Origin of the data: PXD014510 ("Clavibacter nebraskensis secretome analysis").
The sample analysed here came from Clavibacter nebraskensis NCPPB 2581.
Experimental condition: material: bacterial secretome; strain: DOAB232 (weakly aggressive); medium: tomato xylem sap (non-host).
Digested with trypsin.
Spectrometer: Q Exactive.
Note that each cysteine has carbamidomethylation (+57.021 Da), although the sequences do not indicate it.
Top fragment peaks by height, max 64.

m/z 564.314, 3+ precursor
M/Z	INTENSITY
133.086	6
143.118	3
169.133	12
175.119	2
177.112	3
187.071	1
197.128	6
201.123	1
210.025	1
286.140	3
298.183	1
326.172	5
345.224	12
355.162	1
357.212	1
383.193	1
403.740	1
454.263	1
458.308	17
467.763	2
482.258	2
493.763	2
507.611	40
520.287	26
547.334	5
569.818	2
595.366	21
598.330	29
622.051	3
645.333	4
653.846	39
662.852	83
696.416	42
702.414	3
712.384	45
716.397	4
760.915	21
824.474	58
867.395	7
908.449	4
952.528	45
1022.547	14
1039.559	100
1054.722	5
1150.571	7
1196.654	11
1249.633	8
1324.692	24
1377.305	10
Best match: GIPVEGVSQQTHIGLR
Est. probability: 99%
Modifications: none | Molecular formula: C73H123N23O23 | Calculated mass: 1689.9162 Da | Intensity explained: 88% | Bond coverage: 13 of 15 | Precursor neutral mass: 1689.920 Da | Stretches of unproven order: G1-I2, G14-L15
Ions assigned: 175.12 (y1), 345.22 (y3), 458.31 (y4), 595.37 (y5), 298.18 (y5 2+), 696.42 (y6), 824.47 (y7), 952.53 (y8), 1039.56 (y9), 520.29 (y9 2+), 569.82 (y10 2+), 598.33 (y11 2+), 1324.69 (y12), 662.85 (y12 2+), 712.38 (y13 2+), 760.92 (y14 2+), 507.61 (y14 3+), 403.74 (y7-H2O 2+), 467.76 (y8-H2O 2+), 1022.55 (y9-NH3), 653.85 (y12-H2O 2+), 143.12 (a2), 169.13 (PV-CO internal), 187.07 (EG internal), 197.13 (PV internal), 286.14 (VEG internal), 326.17 (PVE internal), 383.19 (PVEG internal), 482.26 (PVEGV internal)